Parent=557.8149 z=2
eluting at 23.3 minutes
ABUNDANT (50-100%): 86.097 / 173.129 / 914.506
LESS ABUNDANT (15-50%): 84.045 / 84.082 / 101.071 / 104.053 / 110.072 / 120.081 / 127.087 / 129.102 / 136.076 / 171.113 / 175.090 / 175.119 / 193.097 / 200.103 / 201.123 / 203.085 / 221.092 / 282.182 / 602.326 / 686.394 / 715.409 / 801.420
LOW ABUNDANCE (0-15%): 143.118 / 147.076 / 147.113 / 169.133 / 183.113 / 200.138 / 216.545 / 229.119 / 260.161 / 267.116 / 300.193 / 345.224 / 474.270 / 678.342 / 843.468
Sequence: TVIDQGNLVR (confidence 0.90)
Modified residues: none; Formula: C47H83N15O16; Calculated monoisotopic mass: 1113.6142 Da; Bonds covered: 4 of 9; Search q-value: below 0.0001; Neutral mass: 1113.615 Da; Residues whose order the peaks leave open: T1-V2, Q5-V9
Fragment ions:
84.045 immonium Q-NH3
86.097 immonium L/I
101.071 immonium Q
173.129 a(2)
175.119 y(1)
183.113 b(2)-H2O
201.123 b(2)
229.119 int. ID
686.394 y(6)
801.420 y(7)
914.506 y(8)
Probably mixed in: AMAQIQEGLR (2+, m/z 558.80): b(2) 203.085, y(3) 345.224, y(4) 474.270, y(5) 602.326, y(6) 715.409, y(7) 843.468

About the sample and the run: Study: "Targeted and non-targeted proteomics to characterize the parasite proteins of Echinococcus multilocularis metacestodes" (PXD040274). Sample source (organism): Echinococcus multilocularis. Sample details: material: metacestode vesicle tissue; method: nanoLC C18, Q Exactive, data-dependent label-free. Cleavage enzyme: trypsin. Fragmentation technique: HCD.